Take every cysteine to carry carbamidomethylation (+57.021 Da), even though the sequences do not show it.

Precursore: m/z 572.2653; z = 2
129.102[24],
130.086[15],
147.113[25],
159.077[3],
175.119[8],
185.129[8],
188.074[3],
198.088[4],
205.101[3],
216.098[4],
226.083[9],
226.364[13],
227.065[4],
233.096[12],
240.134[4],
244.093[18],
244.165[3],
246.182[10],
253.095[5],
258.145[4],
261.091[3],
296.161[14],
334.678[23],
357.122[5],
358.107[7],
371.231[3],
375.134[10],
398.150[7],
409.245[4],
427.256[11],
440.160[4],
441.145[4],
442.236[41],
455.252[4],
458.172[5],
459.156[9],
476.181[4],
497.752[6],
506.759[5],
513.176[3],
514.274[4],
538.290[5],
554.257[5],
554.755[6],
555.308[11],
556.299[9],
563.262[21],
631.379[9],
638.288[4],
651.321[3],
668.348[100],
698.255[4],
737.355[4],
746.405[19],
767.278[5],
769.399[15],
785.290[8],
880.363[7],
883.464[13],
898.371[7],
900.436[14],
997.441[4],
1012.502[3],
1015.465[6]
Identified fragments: y(1) at 175.119; internal MT-CO at 205.101; a(2) at 216.098; b(2)-H2O at 226.083; b(2)-NH3 at 227.065; internal MT at 233.096; b(2) at 244.093; y(8)++ at 334.678; b(3)-H2O at 357.122; b(3)-NH3 at 358.107; b(3) at 375.134; b(4)-H2O at 458.172; b(4)-NH3 at 459.156; b(4) at 476.181; y(6) at 514.274; parent-H2O++ at 563.262; y(8)-NH3 at 651.321; y(8) at 668.348; y(9) at 769.399; b(10)-H2O at 880.363; b(10) at 898.371; y(10) at 900.436; y(11) at 1015.465
Top hit: QDMTPGGGPGAR [secure]
Calculated monoisotopic mass: 1142.5139 Da
Matched intensity: 47%
Cleavages seen: 7 of 11
Protein: Low-density lipoprotein receptor-related protein 10 (LRP10, Q7Z4F1)
Position in protein: 534-545
Taxon: Homo sapiens
Measured neutral mass: 1142.516 Da
Order not fixed by the main ion series: P5-G6, G7-G10

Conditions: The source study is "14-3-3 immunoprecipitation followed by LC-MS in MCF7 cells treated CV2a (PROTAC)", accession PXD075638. The sample analysed here came from Homo sapiens. The sample: strain: MCF7; material: cells; extract: pan-14-3-3 immunoprecipitation. The digest was prepared with trypsin. Instrument = Orbitrap Exploris 480; fragmentation = HCD.